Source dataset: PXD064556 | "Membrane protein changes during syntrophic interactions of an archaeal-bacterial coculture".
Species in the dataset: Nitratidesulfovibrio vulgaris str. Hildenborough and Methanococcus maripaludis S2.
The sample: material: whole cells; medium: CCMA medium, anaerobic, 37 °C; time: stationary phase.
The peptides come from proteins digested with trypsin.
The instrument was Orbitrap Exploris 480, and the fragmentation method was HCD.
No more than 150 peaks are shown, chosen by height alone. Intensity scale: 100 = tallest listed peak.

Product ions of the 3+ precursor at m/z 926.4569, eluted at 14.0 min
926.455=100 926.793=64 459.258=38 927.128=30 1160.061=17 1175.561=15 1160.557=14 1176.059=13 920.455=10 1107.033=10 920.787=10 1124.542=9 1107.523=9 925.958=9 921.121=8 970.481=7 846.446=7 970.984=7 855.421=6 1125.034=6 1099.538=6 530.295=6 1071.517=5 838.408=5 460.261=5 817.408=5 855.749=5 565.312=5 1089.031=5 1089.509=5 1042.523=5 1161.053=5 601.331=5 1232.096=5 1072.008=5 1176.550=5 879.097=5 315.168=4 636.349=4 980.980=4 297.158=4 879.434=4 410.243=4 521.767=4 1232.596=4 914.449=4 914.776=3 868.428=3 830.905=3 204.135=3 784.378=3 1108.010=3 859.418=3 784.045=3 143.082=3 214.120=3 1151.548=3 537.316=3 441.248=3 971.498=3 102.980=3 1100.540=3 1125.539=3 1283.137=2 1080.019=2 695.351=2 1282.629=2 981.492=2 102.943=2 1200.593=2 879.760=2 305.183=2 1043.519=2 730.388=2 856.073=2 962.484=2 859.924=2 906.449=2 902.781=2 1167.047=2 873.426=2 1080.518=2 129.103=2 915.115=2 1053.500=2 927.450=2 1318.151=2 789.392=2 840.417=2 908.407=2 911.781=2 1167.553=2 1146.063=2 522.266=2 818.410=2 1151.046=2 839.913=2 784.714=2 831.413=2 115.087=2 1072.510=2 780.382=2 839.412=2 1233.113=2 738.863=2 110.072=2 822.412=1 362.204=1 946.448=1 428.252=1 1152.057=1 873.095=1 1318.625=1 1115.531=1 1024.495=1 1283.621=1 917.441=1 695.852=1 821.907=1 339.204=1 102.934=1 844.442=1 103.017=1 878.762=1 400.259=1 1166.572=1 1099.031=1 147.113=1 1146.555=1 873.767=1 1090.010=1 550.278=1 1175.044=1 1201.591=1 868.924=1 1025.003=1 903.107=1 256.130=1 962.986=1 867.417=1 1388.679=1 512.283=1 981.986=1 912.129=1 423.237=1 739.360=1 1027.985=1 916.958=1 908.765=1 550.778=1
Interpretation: AAATLHASDIRH(+15.99)ESTTGPQSEAAPGTGK (prob. 0.70) / anything else (prob. 0.30)
Observed mass: 2776.349 Da
Peaks accounted for: 110.07 is immonium H; 115.09 is a2; 129.10 is y1-H2O; 143.08 is b2; 147.11 is y1; 204.14 is y2; 214.12 is b3; 256.13 is int(TGP); 297.16 is b4-H2O; 305.18 is y3; 315.17 is b4; 362.20 is y4; 400.26 is a5; 410.24 is b5-H2O; 423.24 is int(ATLH); 428.25 is b5; 441.25 is y5-H2O; 459.26 is y5; 460.26 is y5 iso1; 512.28 is y6-H2O; 521.77 is y11 2+; 522.27 is y11 2+ iso1; 530.30 is y6; 537.32 is a6; 550.28 is y12 2+; 550.78 is y12 2+ iso1; 565.31 is b6; 601.33 is y7; 636.35 is b7; 695.35 is b13 2+; 695.85 is b13 2+ iso1; 738.86 is b14 2+; 739.36 is b14 2+ iso1; 780.38 is b15-H2O 2+; 789.39 is b15 2+; 817.41 is y9; 818.41 is y9 iso1; 830.91 is b16-H2O 2+; 831.41 is b16-H2O 2+ iso1; 838.41 is b9; 839.41 is b9 iso1; 855.42 is y25 3+; 855.75 is y25 3+ iso1; 859.42 is b17-H2O 2+; 859.92 is b17-H2O 2+ iso1; 868.43 is b17 2+; 868.92 is b17 2+ iso1; 879.10 is y26 3+; 879.43 is y26 3+ iso1; 902.78 is y27 3+; 916.96 is b18 2+; 920.46 is precursor-H2O 3+; 920.79 is precursor-H2O 3+ iso1; 921.12 is precursor-H2O 3+ iso2; 926.46 is precursor 3+; 926.79 is precursor 3+ iso1; 927.13 is precursor 3+ iso2; 970.48 is y19 2+; 970.98 is y19 2+ iso1; 980.98 is b19 2+; 1024.50 is b20 2+; 1025.00 is b20 2+ iso1; 1027.99 is y20 2+; 1042.52 is y11; 1043.52 is y11 iso1; 1071.52 is y21 2+; 1080.02 is b21-H2O 2+; 1080.52 is b21-H2O 2+ iso1; 1089.03 is b21 2+; 1099.54 is y12; 1100.54 is y12 iso1; 1107.03 is y22 2+; 1115.53 is b22-H2O 2+; 1124.54 is b22 2+; 1125.03 is b22 2+ iso1; 1125.54 is b22 2+ iso2; 1151.05 is b23-H2O 2+; 1151.55 is b23-NH3 2+; 1152.06 is b23-NH3 2+ iso1; 1160.06 is b23 2+; 1160.56 is b23 2+ iso1; 1161.05 is b23 2+ iso2; 1167.05 is y23-NH3 2+; 1167.55 is y23-NH3 2+ iso1; 1175.56 is y23 2+; 1176.06 is y23 2+ iso1; 1200.59 is y13; 1201.59 is y13 iso1; 1232.10 is y24 2+; 1232.60 is y24 2+ iso1; 1282.63 is y25 2+; 1283.14 is y25 2+ iso1; 1318.15 is y26 2+; 1388.68 is y15